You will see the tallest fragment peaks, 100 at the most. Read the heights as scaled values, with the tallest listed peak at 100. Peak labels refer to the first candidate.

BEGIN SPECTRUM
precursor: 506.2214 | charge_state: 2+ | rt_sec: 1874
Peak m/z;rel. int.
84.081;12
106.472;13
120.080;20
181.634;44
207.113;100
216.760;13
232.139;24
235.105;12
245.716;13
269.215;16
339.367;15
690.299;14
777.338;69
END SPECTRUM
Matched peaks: 232.139 is y2 +GR, 690.299 is y6, 777.338 is y7 +S, 235.105 is b2 +SF, 207.113 is a2, 120.080 is immonium F
Leading candidate: SFSDEVDGR (likely)
Neutral mass: 1010.428 Da

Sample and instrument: The material is from Arabidopsis thaliana. Digestion protease: trypsin. For these measurements the instrument was Orbitrap Fusion and fragmentation was done by HCD.